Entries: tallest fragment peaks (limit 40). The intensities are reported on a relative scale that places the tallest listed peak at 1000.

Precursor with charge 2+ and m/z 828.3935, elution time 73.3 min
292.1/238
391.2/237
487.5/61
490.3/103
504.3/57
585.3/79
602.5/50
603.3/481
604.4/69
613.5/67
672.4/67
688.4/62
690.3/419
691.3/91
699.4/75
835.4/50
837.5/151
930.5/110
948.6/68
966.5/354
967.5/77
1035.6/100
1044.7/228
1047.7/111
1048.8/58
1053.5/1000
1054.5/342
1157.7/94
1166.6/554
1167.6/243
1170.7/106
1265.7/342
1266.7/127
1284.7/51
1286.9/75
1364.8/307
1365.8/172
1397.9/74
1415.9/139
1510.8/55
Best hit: YQVVISEFSPEDDK - 99%
Share of listed intensity explained: 73%; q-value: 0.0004; Species: Mesomycoplasma hyopneumoniae; Measured neutral mass: 1654.772 Da; Order not fixed by the main ion series: Y1-Q2, F8-K14
Peaks accounted for: b2 (292.1), b3 (391.2), b4 (490.3), y5 or b5 (603.3), y6 or b6 (690.3), y7 (837.5), y8 (966.5), y8 isotope (967.5), b9-H2O (1035.6), y9 (1053.5), y9 isotope (1054.5), y10 (1166.6), y10 isotope (1167.6), y11 (1265.7), y11 isotope (1266.7), y12 (1364.8), y12 isotope (1365.8)

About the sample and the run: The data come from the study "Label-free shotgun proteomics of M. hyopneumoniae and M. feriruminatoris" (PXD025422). Species in the dataset: Mesomycoplasma hyopneumoniae 232 and Mycoplasma feriruminatoris. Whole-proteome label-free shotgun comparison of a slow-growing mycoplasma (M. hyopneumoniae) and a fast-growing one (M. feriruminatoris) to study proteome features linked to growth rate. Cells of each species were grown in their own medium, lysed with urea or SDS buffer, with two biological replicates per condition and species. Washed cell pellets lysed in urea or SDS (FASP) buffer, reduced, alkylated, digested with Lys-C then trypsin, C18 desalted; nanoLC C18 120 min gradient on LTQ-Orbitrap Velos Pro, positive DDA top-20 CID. Recorded for this sample: strain: 232; material: cells; medium: Hayflick medium without glucose with 0.5% sodium pyruvate; time: 48 h growth. The digest was prepared with trypsin. The fragmentation method was CID, and the measurements were made on LTQ Orbitrap Velos. The fragment scans are low resolution (about ±0.5 m/z).